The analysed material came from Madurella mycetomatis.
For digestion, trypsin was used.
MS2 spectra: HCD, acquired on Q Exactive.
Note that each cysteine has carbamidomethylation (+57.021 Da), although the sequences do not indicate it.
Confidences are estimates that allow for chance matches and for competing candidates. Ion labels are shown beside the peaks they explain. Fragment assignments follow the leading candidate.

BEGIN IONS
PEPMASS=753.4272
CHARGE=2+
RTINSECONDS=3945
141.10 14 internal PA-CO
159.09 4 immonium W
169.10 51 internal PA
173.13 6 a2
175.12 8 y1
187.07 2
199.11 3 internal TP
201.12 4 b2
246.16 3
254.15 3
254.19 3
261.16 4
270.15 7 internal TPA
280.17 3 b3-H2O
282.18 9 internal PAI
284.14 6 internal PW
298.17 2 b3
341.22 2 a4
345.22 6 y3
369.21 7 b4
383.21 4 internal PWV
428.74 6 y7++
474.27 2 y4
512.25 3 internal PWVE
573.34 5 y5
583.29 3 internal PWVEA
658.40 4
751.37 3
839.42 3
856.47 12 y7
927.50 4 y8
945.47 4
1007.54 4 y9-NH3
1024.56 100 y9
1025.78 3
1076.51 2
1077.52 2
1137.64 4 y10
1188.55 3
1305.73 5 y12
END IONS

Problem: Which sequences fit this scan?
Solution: {"VTPAIPAPWVEAVR": 0.99}

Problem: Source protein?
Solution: Small ribosomal subunit protein mS23 (MMYC01_209523, A0A175VQT0), residues 29 to 42.

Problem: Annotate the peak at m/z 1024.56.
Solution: The peak at m/z 1024.56 comes from y9, that is, the last 9 residues (PAPWVEAVR), charge 1+.

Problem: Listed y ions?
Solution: y1, y3, y4, y5, y7, y8, y9, y10 and y12.

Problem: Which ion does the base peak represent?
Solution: Identity of m/z 1024.56: y9 - the last 9 residues (PAPWVEAVR), charge 1+.